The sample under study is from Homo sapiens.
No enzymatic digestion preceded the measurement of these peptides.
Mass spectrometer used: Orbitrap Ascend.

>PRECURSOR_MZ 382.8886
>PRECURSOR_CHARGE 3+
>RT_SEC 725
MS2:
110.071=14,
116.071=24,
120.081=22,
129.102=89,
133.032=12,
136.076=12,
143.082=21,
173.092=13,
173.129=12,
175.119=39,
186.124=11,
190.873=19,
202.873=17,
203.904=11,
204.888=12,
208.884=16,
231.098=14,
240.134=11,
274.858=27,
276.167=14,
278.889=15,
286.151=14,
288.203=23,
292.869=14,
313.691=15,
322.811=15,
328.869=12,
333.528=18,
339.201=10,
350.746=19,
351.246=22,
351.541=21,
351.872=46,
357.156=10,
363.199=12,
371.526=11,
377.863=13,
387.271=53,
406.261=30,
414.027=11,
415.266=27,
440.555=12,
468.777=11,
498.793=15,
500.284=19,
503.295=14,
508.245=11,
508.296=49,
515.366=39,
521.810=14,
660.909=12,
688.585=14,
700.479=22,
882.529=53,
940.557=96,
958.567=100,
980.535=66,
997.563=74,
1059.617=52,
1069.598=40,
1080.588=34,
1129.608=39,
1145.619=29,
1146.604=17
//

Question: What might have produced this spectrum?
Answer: STEEGKKVLR
Posterior probability: 99%
Not ruled out: n/a

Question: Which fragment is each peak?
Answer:
175.119	y_1 +R
288.203	y_2 +L
387.271	y_3 +V
515.366	y_4 +K
700.479	y_6 +GK
350.746	y_6^2
415.266	y_7^2 +E
958.567	y_8 +E
1059.617	y_9 +T
406.261	y_7-H2O^2
940.557	y_8-H2O